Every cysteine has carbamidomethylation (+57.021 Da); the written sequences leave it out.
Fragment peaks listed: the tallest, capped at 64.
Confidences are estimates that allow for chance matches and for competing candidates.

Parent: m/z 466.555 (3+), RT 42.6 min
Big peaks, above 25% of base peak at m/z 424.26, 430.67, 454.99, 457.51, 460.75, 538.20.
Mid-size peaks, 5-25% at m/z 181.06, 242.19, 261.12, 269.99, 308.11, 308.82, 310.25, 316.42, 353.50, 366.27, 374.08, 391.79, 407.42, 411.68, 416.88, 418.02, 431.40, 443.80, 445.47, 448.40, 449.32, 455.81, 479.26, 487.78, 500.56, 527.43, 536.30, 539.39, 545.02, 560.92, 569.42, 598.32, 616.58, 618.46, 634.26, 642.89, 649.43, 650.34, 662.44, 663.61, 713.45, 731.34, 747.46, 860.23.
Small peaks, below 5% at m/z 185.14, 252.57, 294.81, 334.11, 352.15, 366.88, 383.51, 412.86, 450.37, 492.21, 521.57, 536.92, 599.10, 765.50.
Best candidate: LFHFADENNER(+6) - 0.99
PTMs: a heavy SILAC label on R11
Calculated monoisotopic mass: 1396.6467 Da
Share of listed intensity explained: 41%
Bonds covered: 8 of 10
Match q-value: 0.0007
Taxon: Mus musculus
Precursor neutral mass: 1396.643 Da
Peak identities:
y1: 181.06
b2: 261.12
y4^2: 269.99
b5^2: 308.82
y2: 310.25
b6^2: 366.27
y6^2: 391.79
y3: 424.26
b7^2: 430.67
prec-H2O^3: 460.75
b8^2: 487.78
y4: 538.20
y4 isotope: 539.39
b9^2: 545.02
y9^2: 569.42
b5-H2O: 598.32
b5: 616.58
y10^2: 642.89
b6: 731.34

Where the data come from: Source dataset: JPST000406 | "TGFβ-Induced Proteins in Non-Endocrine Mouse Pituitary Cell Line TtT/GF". Derived from Mus musculus. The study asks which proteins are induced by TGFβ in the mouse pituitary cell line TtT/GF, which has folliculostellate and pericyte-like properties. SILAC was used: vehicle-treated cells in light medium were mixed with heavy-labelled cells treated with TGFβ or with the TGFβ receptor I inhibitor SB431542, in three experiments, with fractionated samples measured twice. Sample conditions: strain: TtT/GF; material: cultured cells; silac mix: vehicle (light) and TGFβ (heavy); fraction: fraction 5. Proteolytic enzyme: trypsin. Mass spectrometer: LTQ Orbitrap. Fragment m/z values are accurate only to about 0.5.